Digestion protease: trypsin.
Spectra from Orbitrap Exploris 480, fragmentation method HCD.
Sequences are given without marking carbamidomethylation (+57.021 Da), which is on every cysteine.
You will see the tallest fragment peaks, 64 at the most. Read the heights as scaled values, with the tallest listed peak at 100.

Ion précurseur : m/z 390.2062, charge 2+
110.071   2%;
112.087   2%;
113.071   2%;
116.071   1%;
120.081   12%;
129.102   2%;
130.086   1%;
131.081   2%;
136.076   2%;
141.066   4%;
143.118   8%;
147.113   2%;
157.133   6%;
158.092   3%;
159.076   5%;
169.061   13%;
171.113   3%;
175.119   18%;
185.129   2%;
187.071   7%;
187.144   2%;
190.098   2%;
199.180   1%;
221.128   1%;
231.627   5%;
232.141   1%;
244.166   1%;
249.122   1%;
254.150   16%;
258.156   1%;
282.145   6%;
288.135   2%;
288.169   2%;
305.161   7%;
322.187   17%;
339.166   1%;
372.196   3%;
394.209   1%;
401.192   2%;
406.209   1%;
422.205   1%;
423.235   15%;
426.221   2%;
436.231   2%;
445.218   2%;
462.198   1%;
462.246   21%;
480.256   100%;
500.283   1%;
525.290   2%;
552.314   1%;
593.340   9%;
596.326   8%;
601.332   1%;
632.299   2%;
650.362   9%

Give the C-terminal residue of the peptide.
R (arginine).

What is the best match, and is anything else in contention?
EGIGTFR
Match probability: 99%
Competing matches: -

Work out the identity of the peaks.
175.119 -> y1+; 322.187 -> y2+; 423.235 -> y3+; 480.256 -> y4+; 593.340 -> y5+; 650.362 -> y6+; 187.071 -> b2+; 158.092 -> y1-NH3+; 305.161 -> y2-NH3+; 406.209 -> y3-NH3+; 462.246 -> y4-H2O+; 231.627 -> y4-H2O++; 288.169 -> y5-H2O++; 169.061 -> b2-H2O+; 282.145 -> b3-H2O+; 339.166 -> b4-H2O+; 159.076 -> a2+; 143.118 -> GI-CO internal; 171.113 -> GI internal; 221.128 -> TF-CO internal; 249.122 -> TF internal; 112.087 -> Imm-R-NH3; 120.081 -> Imm-F

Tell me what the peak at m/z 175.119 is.
At m/z 175.119: y1+, corresponding to the last residue (R), charge 1+.